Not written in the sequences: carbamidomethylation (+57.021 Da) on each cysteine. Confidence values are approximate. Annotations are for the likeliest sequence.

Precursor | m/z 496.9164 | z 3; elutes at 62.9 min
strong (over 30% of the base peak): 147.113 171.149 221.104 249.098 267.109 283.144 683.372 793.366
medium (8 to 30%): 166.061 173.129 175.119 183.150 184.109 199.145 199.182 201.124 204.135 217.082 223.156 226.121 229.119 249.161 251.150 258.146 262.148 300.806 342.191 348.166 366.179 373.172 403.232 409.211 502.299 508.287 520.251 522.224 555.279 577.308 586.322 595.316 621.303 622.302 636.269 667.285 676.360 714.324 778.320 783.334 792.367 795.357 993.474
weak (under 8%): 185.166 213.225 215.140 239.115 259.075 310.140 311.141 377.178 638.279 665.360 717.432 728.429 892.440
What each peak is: 147.113 is y1, 204.135 is y2, 520.251 is y5, 667.285 is y6, 795.357 is y7, 251.150 is b2, 508.287 is b5, 595.316 is b6, 778.320 is y7-NH3, 577.308 is b6-H2O, 223.156 is a2
Putative IDs:
  HLSLGSVQM[Oxidation]CGVGK | 99%
Mods: oxidation on M9; Chemical formula: C61H105N19O20S2; Calculated mass: 1487.7225 Da; Precursor mass error: +3.3 ppm; Explained intensity: 16%; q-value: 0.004; Protein: Glycogen debranching enzyme (Agl, A6HVA9); Measured neutral mass: 1487.727 Da

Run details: This sample is of Rattus norvegicus origin. Cleaved with trypsin. Fragmentation: HCD; instrument: Q Exactive.